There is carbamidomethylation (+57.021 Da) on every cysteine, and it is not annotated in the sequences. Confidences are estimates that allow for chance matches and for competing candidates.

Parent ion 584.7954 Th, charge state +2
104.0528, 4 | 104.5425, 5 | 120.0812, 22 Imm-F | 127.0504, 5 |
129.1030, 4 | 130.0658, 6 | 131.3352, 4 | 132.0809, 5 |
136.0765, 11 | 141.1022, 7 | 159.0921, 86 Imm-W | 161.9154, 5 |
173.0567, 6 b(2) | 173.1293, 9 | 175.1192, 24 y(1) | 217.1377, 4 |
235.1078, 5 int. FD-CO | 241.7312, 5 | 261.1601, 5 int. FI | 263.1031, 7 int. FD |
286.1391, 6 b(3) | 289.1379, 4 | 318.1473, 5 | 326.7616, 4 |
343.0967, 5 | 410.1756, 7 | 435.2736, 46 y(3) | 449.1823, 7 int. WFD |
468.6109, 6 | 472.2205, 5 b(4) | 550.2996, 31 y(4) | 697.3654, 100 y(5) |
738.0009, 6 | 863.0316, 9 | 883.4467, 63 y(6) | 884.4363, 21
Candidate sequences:
* GDIWFDFIR - confident, 99%
PTMs: none
Molecular formula: C57H77N13O14
Calculated monoisotopic mass: 1167.5713 Da
Share of listed intensity explained: 75%
Backbone bonds with an ion: 6 of 8
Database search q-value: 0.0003
Protein match: Trypsin domain/PDZ (TPE_2201, S5ZWC2)
Residues: 474-482

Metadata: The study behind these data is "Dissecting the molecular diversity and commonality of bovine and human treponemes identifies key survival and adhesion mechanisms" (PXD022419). Protein cleavage by trypsin. Instrument used: Q Exactive.